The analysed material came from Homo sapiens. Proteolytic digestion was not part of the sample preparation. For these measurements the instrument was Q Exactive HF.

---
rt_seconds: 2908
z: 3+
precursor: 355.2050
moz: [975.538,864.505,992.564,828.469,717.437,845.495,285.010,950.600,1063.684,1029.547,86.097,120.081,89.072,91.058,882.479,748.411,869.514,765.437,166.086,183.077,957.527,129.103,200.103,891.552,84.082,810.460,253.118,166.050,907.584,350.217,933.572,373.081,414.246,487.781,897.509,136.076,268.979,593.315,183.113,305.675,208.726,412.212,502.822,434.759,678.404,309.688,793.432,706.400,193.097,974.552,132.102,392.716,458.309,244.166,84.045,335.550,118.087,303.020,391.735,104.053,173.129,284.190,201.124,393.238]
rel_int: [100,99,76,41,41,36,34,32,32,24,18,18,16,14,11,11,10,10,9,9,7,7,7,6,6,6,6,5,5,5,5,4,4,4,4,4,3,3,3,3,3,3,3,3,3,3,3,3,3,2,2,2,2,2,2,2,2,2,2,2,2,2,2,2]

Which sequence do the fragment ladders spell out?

Given a precursor m/z of 355.2050 and a charge of 3+, the neutral mass equals 1062.593 Da.

y series (read from the C-terminus; start 19.018, water plus a proton):
y1 166.086: +147.068 = F
y2 253.118: +87.032 = S
y? 678.404: +425.286 = an unresolved gap
y? 765.437: +87.033 = S
y? 864.505: +99.068 = V
y? 992.564: +128.059 = Q
What is left from the last y ion to MH+: 71.04 = A

These singly charged ions give only part of the sequence: AQVS[gap 425.286]SF.

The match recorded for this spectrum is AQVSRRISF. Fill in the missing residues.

425.286: RRI, 425.286 by calculation
The whole peptide comes to 1062.593 Da, against 1062.593 measured.

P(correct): 0.99
Interpreted peaks: 166.086 -> y1 | 253.118 -> y2 | 678.404 -> y5 | 765.437 -> y6 | 864.505 -> y7 | 992.564 -> y8 | 200.103 -> b2 | 748.411 -> y6-NH3 | 974.552 -> y8-H2O | 975.538 -> y8-NH3 | 487.781 -> y8-H2O 2+ | 183.077 -> b2-NH3 | 173.129 -> internal-IS-CO | 183.113 -> internal-IS-H2O | 201.124 -> internal-IS | 84.045 -> Imm-Q-NH3 | 86.097 -> Imm-L/I | 120.081 -> Imm-F